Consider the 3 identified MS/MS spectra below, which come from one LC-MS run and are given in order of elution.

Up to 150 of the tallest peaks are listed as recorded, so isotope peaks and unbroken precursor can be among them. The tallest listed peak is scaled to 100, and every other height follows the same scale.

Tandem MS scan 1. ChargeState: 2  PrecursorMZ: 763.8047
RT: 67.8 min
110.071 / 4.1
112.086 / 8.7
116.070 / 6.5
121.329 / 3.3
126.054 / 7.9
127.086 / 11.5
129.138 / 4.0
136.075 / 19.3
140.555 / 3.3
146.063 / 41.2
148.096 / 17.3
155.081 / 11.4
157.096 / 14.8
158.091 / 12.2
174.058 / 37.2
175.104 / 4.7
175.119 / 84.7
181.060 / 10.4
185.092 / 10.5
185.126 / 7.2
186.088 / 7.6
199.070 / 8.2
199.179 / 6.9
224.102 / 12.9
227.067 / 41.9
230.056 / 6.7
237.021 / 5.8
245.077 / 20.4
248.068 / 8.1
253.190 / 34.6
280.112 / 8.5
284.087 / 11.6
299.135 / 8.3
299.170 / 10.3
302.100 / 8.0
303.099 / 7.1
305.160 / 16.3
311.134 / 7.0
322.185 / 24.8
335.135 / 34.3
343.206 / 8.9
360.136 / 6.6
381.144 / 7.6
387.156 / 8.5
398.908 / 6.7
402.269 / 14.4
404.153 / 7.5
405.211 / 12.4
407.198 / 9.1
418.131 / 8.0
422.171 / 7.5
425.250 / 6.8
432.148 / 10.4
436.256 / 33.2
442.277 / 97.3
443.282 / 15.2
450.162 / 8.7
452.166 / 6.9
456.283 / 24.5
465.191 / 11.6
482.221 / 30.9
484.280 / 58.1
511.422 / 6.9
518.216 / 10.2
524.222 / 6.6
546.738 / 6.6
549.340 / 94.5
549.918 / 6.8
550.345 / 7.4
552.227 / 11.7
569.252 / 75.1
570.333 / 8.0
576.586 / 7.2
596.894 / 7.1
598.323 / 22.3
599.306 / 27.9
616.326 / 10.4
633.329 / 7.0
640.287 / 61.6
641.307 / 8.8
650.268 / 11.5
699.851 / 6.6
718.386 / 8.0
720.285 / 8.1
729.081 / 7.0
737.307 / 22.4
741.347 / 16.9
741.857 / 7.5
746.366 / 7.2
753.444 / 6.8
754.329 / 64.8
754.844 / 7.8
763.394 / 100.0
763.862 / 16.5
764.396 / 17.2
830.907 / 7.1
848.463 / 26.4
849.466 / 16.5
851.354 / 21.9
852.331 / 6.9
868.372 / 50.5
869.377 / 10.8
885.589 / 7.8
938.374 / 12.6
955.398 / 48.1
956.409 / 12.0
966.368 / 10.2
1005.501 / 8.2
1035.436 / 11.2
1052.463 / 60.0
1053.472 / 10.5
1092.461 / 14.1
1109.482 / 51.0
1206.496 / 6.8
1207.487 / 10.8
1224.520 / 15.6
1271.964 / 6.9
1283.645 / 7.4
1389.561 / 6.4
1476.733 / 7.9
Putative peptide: (+42.01)-MEDGPSNNASC(+57.02)FR [99%]
Monoisotopic mass: 1525.5926 Da; Precursor mass error: +1.5 ppm; Backbone bonds with an ion: 12 of 12; Observed mass: 1525.595 Da
Ions assigned: 175.119 = y1, 569.252 = y4, 754.329 = y6, 640.287 = y5, 1052.463 = y9, 1109.482 = y10, 868.372 = y7, 955.398 = y8, 227.067 = internal-ED-H2O, 146.063 = a1, 174.058 = b1, 482.221 = y3, 322.185 = y2, 737.307 = y6-NH3, 851.354 = y7-NH3, 245.077 = internal-ED, 305.160 = y2-NH3, 1224.520 = y11, 157.096 = internal-PS-CO, 1092.461 = y10-NH3, 938.374 = y8-NH3, 158.091 = y1-NH3, 956.409 = y8 isotope, 552.227 = y4-NH3, 284.087 = internal-EDG-H2O, 465.191 = y3-NH3, 127.086 = internal-GP-CO, 155.081 = internal-GP, 1035.436 = y9-NH3, 869.377 = y7 isotope, 1207.487 = y11-NH3, 1053.472 = y9 isotope, 185.092 = internal-PS, 518.216 = y9-NH3++, 112.086 = imm(R-NH3), 299.135 = internal-PSN, 248.068 = internal-SC(+57.02), 302.100 = internal-EDG, 418.131 = b3, 186.088 = internal-NA, 303.099 = b2, 1206.496 = y11-H2O, 546.738 = y10-NH3++

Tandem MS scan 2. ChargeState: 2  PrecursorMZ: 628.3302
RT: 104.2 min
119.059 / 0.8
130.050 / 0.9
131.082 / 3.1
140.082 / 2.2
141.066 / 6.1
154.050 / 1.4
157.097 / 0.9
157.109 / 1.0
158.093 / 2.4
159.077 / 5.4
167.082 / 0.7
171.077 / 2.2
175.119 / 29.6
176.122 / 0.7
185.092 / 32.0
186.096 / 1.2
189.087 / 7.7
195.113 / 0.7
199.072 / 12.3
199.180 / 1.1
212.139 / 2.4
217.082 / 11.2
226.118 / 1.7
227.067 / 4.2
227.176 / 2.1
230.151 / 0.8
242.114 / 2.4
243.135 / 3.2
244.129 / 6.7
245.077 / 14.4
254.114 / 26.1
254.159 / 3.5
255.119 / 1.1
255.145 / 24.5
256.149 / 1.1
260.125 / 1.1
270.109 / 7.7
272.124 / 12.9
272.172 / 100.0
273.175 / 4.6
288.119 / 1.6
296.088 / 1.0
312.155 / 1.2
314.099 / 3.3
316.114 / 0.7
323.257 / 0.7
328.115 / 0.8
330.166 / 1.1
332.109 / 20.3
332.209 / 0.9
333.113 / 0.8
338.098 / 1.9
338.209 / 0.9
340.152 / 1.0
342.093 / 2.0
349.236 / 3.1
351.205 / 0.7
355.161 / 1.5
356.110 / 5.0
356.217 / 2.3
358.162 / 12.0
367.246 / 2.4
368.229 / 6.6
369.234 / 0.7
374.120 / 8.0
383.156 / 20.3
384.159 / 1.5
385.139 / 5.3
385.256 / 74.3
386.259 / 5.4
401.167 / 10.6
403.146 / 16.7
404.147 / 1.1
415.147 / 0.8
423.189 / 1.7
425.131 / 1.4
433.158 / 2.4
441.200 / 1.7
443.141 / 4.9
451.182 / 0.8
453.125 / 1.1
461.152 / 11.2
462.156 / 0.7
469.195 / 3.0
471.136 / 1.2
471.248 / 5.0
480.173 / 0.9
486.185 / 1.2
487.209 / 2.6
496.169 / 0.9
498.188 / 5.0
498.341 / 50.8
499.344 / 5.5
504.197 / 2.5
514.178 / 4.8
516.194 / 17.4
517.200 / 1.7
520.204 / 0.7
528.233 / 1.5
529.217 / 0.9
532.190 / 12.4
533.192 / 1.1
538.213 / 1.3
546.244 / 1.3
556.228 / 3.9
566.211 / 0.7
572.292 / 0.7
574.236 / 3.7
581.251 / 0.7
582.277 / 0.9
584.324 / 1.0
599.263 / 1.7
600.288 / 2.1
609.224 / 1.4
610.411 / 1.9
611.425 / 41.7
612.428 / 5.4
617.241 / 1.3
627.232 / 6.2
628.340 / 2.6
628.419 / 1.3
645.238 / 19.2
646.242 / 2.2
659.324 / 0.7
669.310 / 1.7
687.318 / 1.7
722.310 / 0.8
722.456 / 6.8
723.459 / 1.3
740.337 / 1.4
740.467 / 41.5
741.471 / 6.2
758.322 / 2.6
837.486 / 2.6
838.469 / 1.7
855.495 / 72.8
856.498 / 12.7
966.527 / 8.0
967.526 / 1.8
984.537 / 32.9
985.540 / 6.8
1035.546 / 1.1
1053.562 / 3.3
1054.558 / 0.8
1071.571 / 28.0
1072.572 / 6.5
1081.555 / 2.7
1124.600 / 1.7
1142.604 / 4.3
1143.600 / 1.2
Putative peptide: (+42.01)-AASEDELLLPR [99%]
Monoisotopic mass: 1254.6456 Da; Precursor mass error: +0.2 ppm; Backbone bonds with an ion: 10 of 10; Observed mass: 1254.646 Da
Ions assigned: 272.172 = y2, 385.256 = y3, 855.495 = y7, 498.341 = y4, 611.425 = y5, 740.467 = y6, 984.537 = y8, 185.092 = b2, 175.119 = y1, 1071.571 = y9, 254.114 = b3-H2O, 255.145 = y2-NH3, 383.156 = b4-H2O, 332.109 = internal-SED, 645.238 = b6, 516.194 = b5, 403.146 = internal-ASED, 245.077 = internal-ED, 272.124 = b3, 856.498 = y7 isotope, 199.072 = internal-SE-H2O, 358.162 = internal-DEL, 461.152 = internal-SEDE, 217.082 = internal-SE, 401.167 = b4, 966.527 = y8-H2O, 374.120 = internal-EDE, 270.109 = internal-ASE-H2O, 189.087 = internal-SE-CO, 722.456 = y6-H2O, 985.540 = y8 isotope, 244.129 = a3, 368.229 = y3-NH3, 1072.572 = y9 isotope, 741.471 = y6 isotope, 141.066 = internal-AS-H2O, 499.344 = y4 isotope, 612.428 = y5 isotope, 159.077 = internal-AS, 386.259 = y3 isotope, 471.248 = internal-DELL, 498.188 = b5-H2O, 356.110 = internal-EDE-H2O, 273.175 = y2 isotope, 1142.604 = y10, 227.067 = internal-ED-H2O, 1053.562 = y9-H2O, 314.099 = internal-SED-H2O, 243.135 = internal-EL, 131.082 = internal-AS-CO, 758.322 = b7, 837.486 = y7-H2O, 367.246 = y3-H2O, 158.093 = y1-NH3, 356.217 = internal-ELL, 646.242 = b6 isotope, 227.176 = internal-LL, 967.526 = y8-H2O isotope, 838.469 = y7-NH3, 517.200 = b5 isotope, 1124.600 = y10-H2O, 288.119 = internal-ASE, 384.159 = b4-H2O isotope, 723.459 = y6-H2O isotope, 617.241 = a6, 186.096 = b2 isotope, 1143.600 = y10 isotope, 255.119 = b3-H2O isotope, 199.180 = internal-LL-CO, 256.149 = y2-NH3 isotope, 404.147 = internal-ASED isotope, 340.152 = internal-DEL-H2O, 157.109 = y1-H2O, 157.097 = a2, 338.209 = internal-ELL-H2O, 333.113 = internal-SED isotope, 1054.558 = y9-H2O isotope, 176.122 = y1 isotope, 462.156 = internal-SEDE isotope, 167.082 = b2-H2O, 369.234 = y3-NH3 isotope

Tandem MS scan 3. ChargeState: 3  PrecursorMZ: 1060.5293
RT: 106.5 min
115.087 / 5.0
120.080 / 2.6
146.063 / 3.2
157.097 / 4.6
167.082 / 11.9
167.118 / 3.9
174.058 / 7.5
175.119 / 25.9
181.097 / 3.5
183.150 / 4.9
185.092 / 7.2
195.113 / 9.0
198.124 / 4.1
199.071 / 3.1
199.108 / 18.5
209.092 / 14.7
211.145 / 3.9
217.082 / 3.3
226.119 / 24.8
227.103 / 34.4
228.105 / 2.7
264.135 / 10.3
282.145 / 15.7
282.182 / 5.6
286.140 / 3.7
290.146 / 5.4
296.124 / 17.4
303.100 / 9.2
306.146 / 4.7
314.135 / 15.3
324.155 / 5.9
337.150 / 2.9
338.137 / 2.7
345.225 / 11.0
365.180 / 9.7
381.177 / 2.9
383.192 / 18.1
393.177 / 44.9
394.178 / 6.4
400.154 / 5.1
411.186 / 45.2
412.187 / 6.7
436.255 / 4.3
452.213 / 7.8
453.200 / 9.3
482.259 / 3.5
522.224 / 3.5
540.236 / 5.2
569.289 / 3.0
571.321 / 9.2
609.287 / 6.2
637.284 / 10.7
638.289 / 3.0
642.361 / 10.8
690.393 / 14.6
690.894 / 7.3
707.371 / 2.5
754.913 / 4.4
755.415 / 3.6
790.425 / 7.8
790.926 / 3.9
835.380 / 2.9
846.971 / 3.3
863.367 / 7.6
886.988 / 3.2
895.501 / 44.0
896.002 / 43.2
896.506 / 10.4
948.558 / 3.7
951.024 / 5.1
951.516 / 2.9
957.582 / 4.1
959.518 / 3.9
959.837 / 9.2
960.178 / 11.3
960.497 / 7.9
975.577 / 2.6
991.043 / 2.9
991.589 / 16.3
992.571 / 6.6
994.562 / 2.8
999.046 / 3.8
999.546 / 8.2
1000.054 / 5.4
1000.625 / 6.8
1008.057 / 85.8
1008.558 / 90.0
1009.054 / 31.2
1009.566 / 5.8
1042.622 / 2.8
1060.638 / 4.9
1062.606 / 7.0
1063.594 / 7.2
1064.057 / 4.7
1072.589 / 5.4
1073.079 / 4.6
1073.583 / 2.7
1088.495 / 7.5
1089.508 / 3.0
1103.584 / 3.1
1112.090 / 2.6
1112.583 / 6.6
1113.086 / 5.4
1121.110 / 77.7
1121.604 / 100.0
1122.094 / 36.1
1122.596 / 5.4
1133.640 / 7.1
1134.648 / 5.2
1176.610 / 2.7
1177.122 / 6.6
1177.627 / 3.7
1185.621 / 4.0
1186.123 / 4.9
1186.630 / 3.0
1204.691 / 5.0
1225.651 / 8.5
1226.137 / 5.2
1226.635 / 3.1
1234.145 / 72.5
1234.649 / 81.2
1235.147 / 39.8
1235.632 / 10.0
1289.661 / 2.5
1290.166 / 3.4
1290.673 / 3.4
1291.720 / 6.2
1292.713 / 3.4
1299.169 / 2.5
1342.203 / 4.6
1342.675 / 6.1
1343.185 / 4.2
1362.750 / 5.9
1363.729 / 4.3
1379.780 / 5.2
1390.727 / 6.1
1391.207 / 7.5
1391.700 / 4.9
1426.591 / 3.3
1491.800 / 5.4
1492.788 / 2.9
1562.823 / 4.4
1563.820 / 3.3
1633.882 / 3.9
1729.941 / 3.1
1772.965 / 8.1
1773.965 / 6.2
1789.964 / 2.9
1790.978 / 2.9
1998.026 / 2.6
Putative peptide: (+42.01)-MEPPSEPEPEPQPLAEASAAAPLRAPEVAR [99%]
Monoisotopic mass: 3178.5605 Da; Precursor mass error: +1.8 ppm; Backbone bonds with an ion: 19 of 29; Observed mass: 3178.566 Da
Ions assigned: 1121.604 = y22++ isotope, 1008.558 = y20++ isotope, 1008.057 = y20++, 1234.649 = y24++ isotope, 1121.110 = y22++, 1234.145 = y24++, 411.186 = internal-EPPS, 895.501 = y18++, 896.002 = y18++ isotope, 1235.147 = y24++ 2nd isotope, 227.103 = internal-EP, 1009.054 = y20++ 2nd isotope, 175.119 = y1, 226.119 = internal-PQ, 199.108 = internal-EP-CO, 296.124 = internal-PSE-H2O, 991.589 = y9-NH3, 282.145 = internal-PPS, 314.135 = internal-PSE, 209.092 = internal-EP-H2O, 690.393 = y14++, 167.082 = internal-PS-H2O, 960.178 = y28+++ isotope, 345.225 = y3, 642.361 = y6, 637.284 = internal-PPSEPE, 896.506 = y18++ 2nd isotope, 264.135 = internal-PPS-H2O, 453.200 = internal-EPEP, 959.837 = y28+++, 571.321 = y5, 303.100 = b2, 195.113 = internal-PP, 1225.651 = y24-NH3++, 999.546 = y20-NH3++, 1772.965 = y18-NH3, 790.425 = y16++, 452.213 = internal-PEPQ, 174.058 = b1, 690.894 = y14++ isotope, 185.092 = internal-PS, 1133.640 = y11-NH3, 1062.606 = y10-NH3, 412.187 = internal-EPPS isotope, 1177.122 = y23-NH3++, 1112.583 = y22-NH3++, 1291.720 = y13-NH3, 1773.965 = y18-NH3 isotope, 1390.727 = y27++, 324.155 = internal-EPP, 1362.750 = y14-NH3, 282.182 = internal-PLA, 1072.589 = y21++, 1113.086 = y22-NH3++ isotope, 1491.800 = y15-NH3, 1000.054 = y20-NH3++ isotope, 1379.780 = y14, 1134.648 = y11-NH3 isotope, 951.024 = y19-NH3++, 400.154 = b3, 1204.691 = y12-NH3, 183.150 = internal-PL-CO, 1186.123 = y23++ isotope, 1064.057 = y21-NH3++, 306.146 = internal-EPP-H2O, 1342.203 = y26++, 157.097 = internal-PS-CO, 754.913 = y15++, 1562.823 = y16-NH3, 436.255 = internal-PQPL, 198.124 = internal-PQ-CO, 1185.621 = y23++, 959.518 = y19++, 790.926 = y16++ isotope, 167.118 = internal-PP-CO, 211.145 = internal-PL, 999.046 = y20-H2O++, 1177.627 = y23-NH3++ isotope, 755.415 = y15++ isotope, 482.259 = internal-PLAEA, 1292.713 = y13-NH3 isotope, 1290.166 = y25-H2O++ isotope, 1290.673 = y25-H2O++ 2nd isotope, 217.082 = internal-SE, 1563.820 = y16-NH3 isotope, 846.971 = y17++, 146.063 = a1, 886.988 = y18-NH3++, 199.071 = internal-SE-H2O, 1186.630 = y23++ 2nd isotope, 638.289 = internal-PPSEPE isotope, 1790.978 = y18 isotope, 1789.964 = y18, 1176.610 = y23-H2O++, 228.105 = internal-EP isotope, 1112.090 = y22-H2O++, 1289.661 = y25-H2O++

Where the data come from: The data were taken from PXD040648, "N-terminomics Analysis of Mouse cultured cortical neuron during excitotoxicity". The sample under study is from Mus musculus. Sample conditions: strain: C57BL/6; material: primary cortical neurons (embryonic, 7 days in vitro); medium: neurobasal medium with B27; extract: N-terminal peptide enrichment (TAILS); fraction: fraction 1. The proteins had been digested by trypsin. The peptide ions were fragmented by HCD; the mass spectrometer was LTQ Orbitrap.